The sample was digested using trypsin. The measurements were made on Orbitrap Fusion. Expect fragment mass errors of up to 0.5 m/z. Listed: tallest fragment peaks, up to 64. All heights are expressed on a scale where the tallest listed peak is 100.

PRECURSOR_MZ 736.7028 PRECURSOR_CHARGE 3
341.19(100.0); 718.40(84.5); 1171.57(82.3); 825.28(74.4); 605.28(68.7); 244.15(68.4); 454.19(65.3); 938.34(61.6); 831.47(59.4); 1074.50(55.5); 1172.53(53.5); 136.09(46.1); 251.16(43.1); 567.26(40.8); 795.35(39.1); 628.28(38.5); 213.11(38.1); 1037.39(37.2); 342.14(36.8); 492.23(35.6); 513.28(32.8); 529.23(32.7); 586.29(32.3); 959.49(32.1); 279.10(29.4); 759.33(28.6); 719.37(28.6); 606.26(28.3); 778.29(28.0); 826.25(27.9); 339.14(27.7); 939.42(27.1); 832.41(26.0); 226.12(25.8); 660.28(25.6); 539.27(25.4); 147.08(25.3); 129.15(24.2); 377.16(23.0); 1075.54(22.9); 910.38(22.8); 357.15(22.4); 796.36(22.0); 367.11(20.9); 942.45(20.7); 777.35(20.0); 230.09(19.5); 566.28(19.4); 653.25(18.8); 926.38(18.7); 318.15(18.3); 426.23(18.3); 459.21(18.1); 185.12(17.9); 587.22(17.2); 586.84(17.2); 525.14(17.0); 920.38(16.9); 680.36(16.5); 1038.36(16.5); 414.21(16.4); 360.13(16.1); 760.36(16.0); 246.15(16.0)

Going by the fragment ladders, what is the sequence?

The precursor ion (m/z 736.7028, charge 3+) has a neutral mass of 2207.087 Da.

y fragments, read from the C-terminus, starting with one water and one proton (19.018):
y1 147.08: +128.06 = K/Q
y2 246.15: +99.07 = V
y3 377.16: +131.01 = M
y4 492.23: +115.07 = D
y5 605.28: +113.05 = L/I
y6 718.40: +113.12 = L/I
y7 831.47: +113.07 = L/I
y8 959.49: +128.02 = K/Q
y9 1074.50: +115.01 = D
y10 1171.57: +97.07 = P
From the final y ion to the whole peptide (MH+): 1036.52 = unidentified residues

b series, N-terminal residue first, counted from a proton (1.007):
b2 279.10: +278.09 = maybe D + Y, or F + M, or M + M(+15.99); order not shown
b4 525.14: +246.04 = maybe D + M, or F + V, or M(+15.99) + V; order not shown
b5 653.25: +128.11 = K/Q
b7 825.28: +172.03 = maybe A + T, or D + G; order not shown
b8 938.34: +113.06 = L/I
b9 1037.39: +99.05 = V

Together the steps give <gap 278.09><gap 246.04>(K/Q)<gap 172.03>LVPD(K/Q)LLLDMV(K/Q), with each open stretch written as its mass. Any L could be I.

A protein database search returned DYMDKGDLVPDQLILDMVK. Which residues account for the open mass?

DY accounts for the 278.09 gap (calc. 278.090).
MD accounts for the 246.04 gap (calc. 246.067).
GD accounts for the 172.03 gap (calc. 172.048).
Calculated mass 2207.085 Da; observed 2207.087 Da.

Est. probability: 99%
Peak identities: 147.08 (y1) | 246.15 (y2) | 377.16 (y3) | 492.23 (y4) | 605.28 (y5) | 718.40 (y6) | 831.47 (y7) | 959.49 (y8) | 1074.50 (y9) | 1171.57 (y10) | 586.29 (y10 2+) | 778.29 (y14 2+) | 279.10 (b2) | 525.14 (b4) | 653.25 (b5) | 825.28 (b7) | 938.34 (b8) | 1037.39 (b9) | 129.15 (y1-H2O) | 942.45 (y8-NH3) | 920.38 (b8-H2O) | 680.36 (b12-H2O 2+) | 251.16 (a2) | 910.38 (a8) | 360.13 (y3-NH3 or y6 2+) | 136.09 (Y immonium) | 606.26 (y5 13C) | 719.37 (y6 13C) | 826.25 (b7 13C) | 832.41 (y7 13C) | 939.42 (b8 13C) | 1038.36 (b9 13C) | 1075.54 (y9 13C) | 1172.53 (y10 13C)